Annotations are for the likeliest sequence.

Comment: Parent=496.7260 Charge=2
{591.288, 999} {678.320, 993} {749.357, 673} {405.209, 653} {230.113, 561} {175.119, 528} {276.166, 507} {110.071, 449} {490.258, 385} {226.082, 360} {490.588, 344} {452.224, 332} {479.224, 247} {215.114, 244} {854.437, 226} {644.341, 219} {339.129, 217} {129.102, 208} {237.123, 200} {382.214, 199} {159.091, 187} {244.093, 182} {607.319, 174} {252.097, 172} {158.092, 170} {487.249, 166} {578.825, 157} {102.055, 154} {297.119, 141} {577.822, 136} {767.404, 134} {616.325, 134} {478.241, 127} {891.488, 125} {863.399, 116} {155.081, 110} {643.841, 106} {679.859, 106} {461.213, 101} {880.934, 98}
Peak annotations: 175.12 y_1, 276.17 y_2, 405.21 y_3, 591.29 y_4, 678.32 y_5, 749.36 y_6, 863.40 y_7, 244.09 b_2, 158.09 y_1-NH3, 226.08 b_2-H2O, 297.12 b_3-H2O, 102.06 a_1, 159.09 immonium W
Leading candidate: ENASWETR - high
Chemical formula: C41H61N13O16 | Monoisotopic mass: 991.4359 Da | Precursor error: +1.5 ppm | Intensity explained: 50% | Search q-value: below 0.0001 | Source protein: Glycosyltransferase family 1 protein (Amuc_2085, B2UPL6) | Residues: 299-306 | Observed mass: 991.437 Da

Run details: The sample material stems from Akkermansia muciniphila ATCC BAA-835. Conditions of this sample: strain: MucT (ATCC BAA-835); material: cells; medium: basal medium; treatment: vehicle control; time: 12 h. The proteins underwent trypsin digestion. Instrument used: Orbitrap Exploris 480. Fragmentation used: HCD.